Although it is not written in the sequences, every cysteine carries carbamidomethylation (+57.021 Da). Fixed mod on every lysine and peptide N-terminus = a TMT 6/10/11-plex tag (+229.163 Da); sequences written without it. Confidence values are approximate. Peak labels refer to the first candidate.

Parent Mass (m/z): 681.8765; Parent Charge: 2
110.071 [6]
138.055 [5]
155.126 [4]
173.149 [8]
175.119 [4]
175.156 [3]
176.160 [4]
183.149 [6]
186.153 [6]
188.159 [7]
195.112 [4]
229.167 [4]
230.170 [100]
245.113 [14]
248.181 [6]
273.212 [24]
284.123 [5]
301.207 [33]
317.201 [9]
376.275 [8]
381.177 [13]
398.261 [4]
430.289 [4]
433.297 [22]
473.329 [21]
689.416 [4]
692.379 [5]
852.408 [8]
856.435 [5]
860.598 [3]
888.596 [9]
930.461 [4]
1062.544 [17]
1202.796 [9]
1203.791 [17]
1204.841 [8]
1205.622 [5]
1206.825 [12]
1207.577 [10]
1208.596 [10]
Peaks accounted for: y1 +K 376.275 | y2 +G 433.297 | y5 +GSD 692.379 | y6 +C 852.408 | y8 +PI 1062.544 | b1 +A 301.207 | b2 +P 398.261 | b7 930.461 | a1 273.212 | tag ion 230.170
Shortlist:
1. APICGSDGK [99%]
Modified residues: only the fixed ones; Formula: C52[13C]8H101N13[15N]2O18S; Precursor mass error: +0.4 ppm; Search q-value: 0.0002; Species: Equus caballus; Cleavage: one end was not made by the enzyme; Residues whose order the peaks leave open: G5-D7

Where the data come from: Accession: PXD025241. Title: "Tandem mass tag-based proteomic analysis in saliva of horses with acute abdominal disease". Species of origin: Equus caballus. Sample conditions: material: saliva; mixed conditions: acute abdominal disease and healthy horses with pooled internal standard. Digestion was done with trypsin. The spectra were recorded on Q Exactive Plus.